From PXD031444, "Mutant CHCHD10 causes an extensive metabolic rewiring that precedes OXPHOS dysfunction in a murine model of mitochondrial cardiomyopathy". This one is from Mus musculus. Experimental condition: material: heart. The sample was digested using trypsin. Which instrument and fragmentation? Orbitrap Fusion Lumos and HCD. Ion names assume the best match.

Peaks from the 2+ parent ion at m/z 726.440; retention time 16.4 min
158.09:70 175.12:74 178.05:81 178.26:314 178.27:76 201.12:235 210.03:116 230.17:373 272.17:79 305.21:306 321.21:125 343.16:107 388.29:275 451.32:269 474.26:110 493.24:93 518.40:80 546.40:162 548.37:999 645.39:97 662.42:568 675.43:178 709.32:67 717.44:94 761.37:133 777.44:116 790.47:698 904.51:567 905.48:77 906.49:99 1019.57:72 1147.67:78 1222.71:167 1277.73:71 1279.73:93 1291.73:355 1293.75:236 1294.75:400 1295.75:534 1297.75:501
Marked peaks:
whole tag	305.21
y1	451.32
a2	518.40
b2	546.40
y2	548.37
y3-NH3	645.39
y3	662.42
b3	675.43
prec-H2O++	717.44
y4	777.44
b4	790.47
b5	904.51
y5	906.49
y6	1019.57
Peptide: K(tmtpro)LEDNPK(tmtpro) (moderate, 75%); else (tmtpro)-KLEDNPK(tmtpro) (very weak, 15%)
These differ only in where the modification sits.
From protein: Elongation factor 1-alpha 2 (Eef1a2, P62631)
Position in protein: 386-392